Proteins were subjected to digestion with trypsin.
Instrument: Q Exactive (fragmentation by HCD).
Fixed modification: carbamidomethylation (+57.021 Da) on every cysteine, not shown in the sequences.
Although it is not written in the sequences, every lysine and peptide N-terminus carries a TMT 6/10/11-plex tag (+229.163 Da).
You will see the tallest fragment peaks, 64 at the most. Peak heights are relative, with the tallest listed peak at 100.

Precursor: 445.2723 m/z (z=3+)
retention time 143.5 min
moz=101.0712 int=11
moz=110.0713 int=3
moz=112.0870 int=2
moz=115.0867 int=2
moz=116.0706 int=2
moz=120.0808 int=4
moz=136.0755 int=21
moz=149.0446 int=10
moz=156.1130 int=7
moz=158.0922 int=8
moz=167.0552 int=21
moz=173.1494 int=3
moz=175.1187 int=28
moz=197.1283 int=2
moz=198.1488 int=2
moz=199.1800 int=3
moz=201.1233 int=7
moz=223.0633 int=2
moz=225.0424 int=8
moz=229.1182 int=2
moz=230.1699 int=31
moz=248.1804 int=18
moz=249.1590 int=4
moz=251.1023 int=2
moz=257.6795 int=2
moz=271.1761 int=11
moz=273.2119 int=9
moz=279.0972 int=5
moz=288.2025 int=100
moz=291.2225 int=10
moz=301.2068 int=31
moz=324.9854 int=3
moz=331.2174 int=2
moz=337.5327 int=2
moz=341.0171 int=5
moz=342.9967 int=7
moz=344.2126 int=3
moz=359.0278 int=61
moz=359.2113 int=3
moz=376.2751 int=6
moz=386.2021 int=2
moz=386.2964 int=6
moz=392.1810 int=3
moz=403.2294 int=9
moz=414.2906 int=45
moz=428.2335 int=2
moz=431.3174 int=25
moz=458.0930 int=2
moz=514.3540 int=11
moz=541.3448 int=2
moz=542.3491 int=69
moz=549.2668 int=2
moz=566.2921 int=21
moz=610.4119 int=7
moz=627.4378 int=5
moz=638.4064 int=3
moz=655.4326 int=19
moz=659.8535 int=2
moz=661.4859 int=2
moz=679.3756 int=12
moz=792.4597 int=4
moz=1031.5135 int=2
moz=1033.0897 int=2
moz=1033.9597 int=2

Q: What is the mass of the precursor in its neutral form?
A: (m/z − 1.00728) × 3 = 1332.795 Da.

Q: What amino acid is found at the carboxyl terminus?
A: Arginine, symbol R.

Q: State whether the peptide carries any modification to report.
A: Negative.

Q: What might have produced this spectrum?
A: ALQLLYDLR
Match probability: 99%

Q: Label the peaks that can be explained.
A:
| m/z | ion |
|---|---|
| 175.1187 | y1 +R |
| 288.2025 | y2 +L |
| 403.2294 | y3 +D |
| 566.2921 | y4 +Y |
| 679.3756 | y5 +L |
| 792.4597 | y6 +L |
| 301.2068 | b1 +A |
| 414.2906 | b2 +L |
| 542.3491 | b3 +Q |
| 655.4326 | b4 +L |
| 158.0922 | y1-NH3 |
| 271.1761 | y2-NH3 |
| 386.2021 | y3-NH3 |
| 549.2668 | y4-NH3 |
| 638.4064 | b4-NH3 |
| 273.2119 | a1 |
| 386.2964 | a2 |
| 514.3540 | a3 |
| 627.4378 | a4 |
| 201.1233 | DL-CO internal |
| 229.1182 | DL internal |
| 251.1023 | YD-CO internal |
| 279.0972 | YD internal |
| 392.1810 | LYD internal |
| 101.0712 | imm Q |
| 112.0870 | imm R-NH3 |
| 136.0755 | imm Y |
| 230.1699 | tag ion |

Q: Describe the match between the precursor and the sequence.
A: theoretical_mz=445.2729; error=-1.3 ppm.

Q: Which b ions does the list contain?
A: b1, b2, b3 and b4.

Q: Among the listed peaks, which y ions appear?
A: y1, y2, y3, y4, y5 and y6.

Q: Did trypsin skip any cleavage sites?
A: Zero missed sites.